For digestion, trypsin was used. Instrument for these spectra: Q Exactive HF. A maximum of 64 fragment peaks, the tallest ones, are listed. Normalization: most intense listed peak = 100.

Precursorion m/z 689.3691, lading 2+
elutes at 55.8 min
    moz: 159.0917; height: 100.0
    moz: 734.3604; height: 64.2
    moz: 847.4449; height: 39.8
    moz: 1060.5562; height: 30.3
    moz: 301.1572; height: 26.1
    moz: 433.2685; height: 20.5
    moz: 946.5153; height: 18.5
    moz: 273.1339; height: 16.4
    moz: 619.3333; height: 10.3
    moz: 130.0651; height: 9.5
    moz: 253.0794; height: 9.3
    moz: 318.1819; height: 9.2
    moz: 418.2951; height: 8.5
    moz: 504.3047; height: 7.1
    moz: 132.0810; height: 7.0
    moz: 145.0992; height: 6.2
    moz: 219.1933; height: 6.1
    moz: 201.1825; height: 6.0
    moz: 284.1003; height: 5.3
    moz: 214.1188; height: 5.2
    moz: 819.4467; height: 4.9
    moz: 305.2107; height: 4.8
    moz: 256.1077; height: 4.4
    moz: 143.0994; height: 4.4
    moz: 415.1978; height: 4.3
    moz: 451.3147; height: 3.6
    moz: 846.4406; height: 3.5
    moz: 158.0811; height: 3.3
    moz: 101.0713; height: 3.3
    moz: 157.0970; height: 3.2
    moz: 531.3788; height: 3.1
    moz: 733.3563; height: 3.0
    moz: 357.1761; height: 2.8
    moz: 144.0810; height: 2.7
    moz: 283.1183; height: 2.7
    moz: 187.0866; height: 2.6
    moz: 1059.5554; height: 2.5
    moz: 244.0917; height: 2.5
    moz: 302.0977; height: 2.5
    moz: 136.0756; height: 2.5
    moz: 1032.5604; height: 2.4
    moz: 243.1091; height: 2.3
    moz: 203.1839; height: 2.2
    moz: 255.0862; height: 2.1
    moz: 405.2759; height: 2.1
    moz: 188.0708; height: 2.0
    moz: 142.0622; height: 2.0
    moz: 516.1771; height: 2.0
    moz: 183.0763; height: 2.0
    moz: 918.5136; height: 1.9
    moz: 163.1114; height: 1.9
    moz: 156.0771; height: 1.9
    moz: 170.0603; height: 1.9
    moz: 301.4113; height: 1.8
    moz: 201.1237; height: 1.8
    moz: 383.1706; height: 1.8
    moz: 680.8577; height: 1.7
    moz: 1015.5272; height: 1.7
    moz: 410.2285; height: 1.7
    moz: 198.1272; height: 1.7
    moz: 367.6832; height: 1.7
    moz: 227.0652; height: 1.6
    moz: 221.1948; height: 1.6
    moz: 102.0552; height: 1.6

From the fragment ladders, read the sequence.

The precursor sits at m/z 689.3691 with charge 2+, so the neutral mass is 1376.724 Da.

The b series is read from the N-terminus and starts from a proton (1.007):
b1 433.2685: +432.2612 = Q with the terminal +304.21
b2 504.3047: +71.0362 = A
b3 619.3333: +115.0286 = D
b4 734.3604: +115.0271 = D
b5 847.4449: +113.0845 = L/I
b6 946.5153: +99.0704 = V
b7 1060.5562: +114.0409 = N
The whole peptide (MH+ - H2O) lies 299.16 above the last b ion, matching a gap that fits L/I + W (order open)

That gives [+304.2054]-QADDLVN<gap 299.16>; these steps do not settle the rest. Each L may be isoleucine.

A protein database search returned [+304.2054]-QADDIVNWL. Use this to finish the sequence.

299.16: WL, 299.163 by calculation
The peptide's calculated mass is 1376.724 Da.

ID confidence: 0.99
Interpreted peaks: 318.1819 [y2] | 433.2685 [b1] | 504.3047 [b2] | 619.3333 [b3] | 734.3604 [b4] | 847.4449 [b5] | 946.5153 [b6] | 1060.5562 [b7] | 415.1978 [y3-NH3] | 405.2759 [a1] | 819.4467 [a5] | 918.5136 [a6] | 1032.5604 [a7] | 680.8577 [prec-NH3++] | 214.1188 [internal VN] | 302.0977 [internal ADD] | 101.0713 [Q immonium] | 159.0917 [W immonium] | 305.2107 [whole tag]